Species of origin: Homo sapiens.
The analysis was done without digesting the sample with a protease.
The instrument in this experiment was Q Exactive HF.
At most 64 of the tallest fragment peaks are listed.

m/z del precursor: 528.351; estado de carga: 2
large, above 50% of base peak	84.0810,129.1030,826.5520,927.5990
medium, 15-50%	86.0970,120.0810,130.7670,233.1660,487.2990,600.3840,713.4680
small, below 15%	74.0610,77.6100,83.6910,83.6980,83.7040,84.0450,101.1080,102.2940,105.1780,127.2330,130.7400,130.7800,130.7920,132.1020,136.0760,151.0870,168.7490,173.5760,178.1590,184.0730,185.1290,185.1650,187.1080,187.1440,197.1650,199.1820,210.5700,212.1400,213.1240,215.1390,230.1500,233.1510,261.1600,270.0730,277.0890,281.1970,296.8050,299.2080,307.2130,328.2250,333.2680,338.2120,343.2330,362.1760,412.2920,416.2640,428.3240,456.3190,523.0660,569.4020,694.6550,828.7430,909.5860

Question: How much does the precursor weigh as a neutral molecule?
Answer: First m/z − 1.00728, then × 2: 1054.687 Da.

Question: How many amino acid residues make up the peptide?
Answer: The peptide is 9 residues long.

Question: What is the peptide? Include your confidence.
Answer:
1. KTLLLARQL (confidence 0.99)

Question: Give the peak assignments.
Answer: 74.0610 = T immonium, 84.0450 = Q-NH3 immonium, 84.0810 = K-NH3 immonium, 86.0970 = L/I immonium, 101.1080 = a1, 132.1020 = y1, 185.1290 = internal LA, 187.1440 = internal TL-CO, 212.1400 = b2-H2O, 213.1240 = b2-NH3, 215.1390 = internal TL, 230.1500 = b2, 328.2250 = internal TLL, 343.2330 = b3, 416.2640 = y3, 428.3240 = a4, 456.3190 = b4, 487.2990 = y4, 569.4020 = b5, 600.3840 = y5, 713.4680 = y6, 826.5520 = y7, 909.5860 = y8-H2O, 927.5990 = y8

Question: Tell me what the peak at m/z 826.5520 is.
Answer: The peak at m/z 826.5520 is y7: the last 7 residues (LLLARQL), charge 1+.